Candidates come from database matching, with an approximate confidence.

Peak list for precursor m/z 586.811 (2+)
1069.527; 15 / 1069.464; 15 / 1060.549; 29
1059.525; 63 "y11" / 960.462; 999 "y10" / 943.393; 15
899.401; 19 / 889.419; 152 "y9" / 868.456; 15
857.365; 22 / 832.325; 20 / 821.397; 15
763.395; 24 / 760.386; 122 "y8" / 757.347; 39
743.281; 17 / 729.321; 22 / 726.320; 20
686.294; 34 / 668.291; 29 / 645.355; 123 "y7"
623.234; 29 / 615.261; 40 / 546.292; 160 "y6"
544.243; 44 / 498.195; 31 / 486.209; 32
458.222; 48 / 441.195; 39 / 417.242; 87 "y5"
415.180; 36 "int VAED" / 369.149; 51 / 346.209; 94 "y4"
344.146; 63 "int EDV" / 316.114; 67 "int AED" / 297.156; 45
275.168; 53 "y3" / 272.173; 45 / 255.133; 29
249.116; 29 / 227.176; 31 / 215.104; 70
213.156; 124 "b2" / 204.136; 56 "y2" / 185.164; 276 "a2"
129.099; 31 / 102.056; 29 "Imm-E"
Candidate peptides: {"IVAEDVEAAAGK": "near certain"}
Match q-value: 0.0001; Measured neutral mass: 1171.607 Da; Stretches of unproven order: G11-K12

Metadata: Sample details: organism: Physcomitrella patens. Proteolysis: trypsin. Run on TripleTOF 5600.